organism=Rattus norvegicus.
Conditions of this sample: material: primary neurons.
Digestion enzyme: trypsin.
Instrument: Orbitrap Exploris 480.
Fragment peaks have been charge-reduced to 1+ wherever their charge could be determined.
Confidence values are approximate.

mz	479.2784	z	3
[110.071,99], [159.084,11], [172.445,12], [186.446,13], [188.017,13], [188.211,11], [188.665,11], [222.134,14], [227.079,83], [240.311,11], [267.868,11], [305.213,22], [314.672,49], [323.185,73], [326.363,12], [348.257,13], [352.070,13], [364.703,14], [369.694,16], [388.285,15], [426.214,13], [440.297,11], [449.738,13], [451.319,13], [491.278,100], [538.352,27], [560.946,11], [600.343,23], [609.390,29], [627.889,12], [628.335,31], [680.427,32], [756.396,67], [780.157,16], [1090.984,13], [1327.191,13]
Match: [+304.2071]-ADHQAASK[+304.2071]
Certainty: 99%
Next best: none
Formula: C49[13C]14H104N14[15N]4O19
Mass error: +4.0 ppm
Intensity explained: 57%
Backbone bonds with an ion: 6 of 7
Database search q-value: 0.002
Neutral mass: 1434.813 Da
Annotated peaks:
[110.071,99] "immonium H", [159.084,11] "?", [172.445,12] "?", [186.446,13] "?", [188.017,13] "?", [188.211,11] "?", [188.665,11] "?", [222.134,14] "?", [227.079,83] "?", [240.311,11] "?", [267.868,11] "?", [305.213,22] "cleaved tag", [314.672,49] "b3++", [323.185,73] "?", [326.363,12] "?", [348.257,13] "a1", [352.070,13] "?", [364.703,14] "?", [369.694,16] "b4-H2O++", [388.285,15] "?", [426.214,13] "?", [440.297,11] "?", [449.738,13] "b6++", [451.319,13] "y1", [491.278,100] "b2", [538.352,27] "y2", [560.946,11] "?", [600.343,23] "a3", [609.390,29] "y3", [627.889,12] "?", [628.335,31] "b3", [680.427,32] "y4", [756.396,67] "b4", [780.157,16] "?", [1090.984,13] "?", [1327.191,13] "?"